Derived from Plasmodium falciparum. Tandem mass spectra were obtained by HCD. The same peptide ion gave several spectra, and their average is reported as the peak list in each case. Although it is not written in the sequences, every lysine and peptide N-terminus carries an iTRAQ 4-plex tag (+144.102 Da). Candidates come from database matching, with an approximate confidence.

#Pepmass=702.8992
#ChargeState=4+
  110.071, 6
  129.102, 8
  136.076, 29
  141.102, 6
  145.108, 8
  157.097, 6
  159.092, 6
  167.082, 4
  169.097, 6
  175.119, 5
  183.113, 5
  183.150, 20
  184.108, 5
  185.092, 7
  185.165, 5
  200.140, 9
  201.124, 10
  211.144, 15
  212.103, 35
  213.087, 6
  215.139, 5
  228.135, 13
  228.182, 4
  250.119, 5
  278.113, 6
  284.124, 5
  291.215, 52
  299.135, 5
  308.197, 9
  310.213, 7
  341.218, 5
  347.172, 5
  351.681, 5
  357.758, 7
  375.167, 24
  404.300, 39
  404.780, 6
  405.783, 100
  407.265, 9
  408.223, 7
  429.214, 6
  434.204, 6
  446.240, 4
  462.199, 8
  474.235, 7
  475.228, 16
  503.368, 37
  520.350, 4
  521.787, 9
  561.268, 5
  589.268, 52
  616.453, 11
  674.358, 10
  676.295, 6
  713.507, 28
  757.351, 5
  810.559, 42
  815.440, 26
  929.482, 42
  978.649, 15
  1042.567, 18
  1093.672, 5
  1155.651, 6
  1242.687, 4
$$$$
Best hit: TNDNLINILSPNYVDPAPPIVLK, confident
Elemental formula: C123[13C]6H210N30[15N]2O37; Theoretical neutral mass: 2807.5677 Da; Backbone bonds with an ion: 15 of 22
Interpreted peaks: 136.08 [imm. Y]; 141.10 [int PA-CO]; 145.11 [whole tag]; 157.10 [int SP-CO]; 167.08 [int SP-H2O]; 169.10 [int PA]; 183.11 [int LS-H2O]; 183.15 [int PI-CO]; 184.11 [int PN-CO]; 185.09 [int SP]; 200.14 [int NL-CO]; 201.12 [int LS]; 211.14 [int PI]; 212.10 [int PN]; 213.09 [int DP]; 228.14 [int NL]; 250.12 [int NY-CO]; 278.11 [int NY]; 284.12 [int DPA]; 291.22 [y1]; 299.14 [int SPN]; 308.20 [int PPI]; 310.21 [int PIV]; 341.22 [int NLI]; 375.17 [int PNY]; 404.30 [y2]; 405.78 [y6++]; 407.27 [int PPIV]; 462.20 [int SPNY]; 474.24 [int PNYV]; 475.23 [b3]; 503.37 [y3]; 520.35 [int PPIVL]; 561.27 [a4]; 589.27 [b4]; 616.45 [y4]; 713.51 [y5]; 810.56 [y6]; 815.44 [b6]; 929.48 [b7]; 978.65 [y8]; 1042.57 [b8]; 1093.67 [y9]; 1155.65 [b9]; 1242.69 [b10]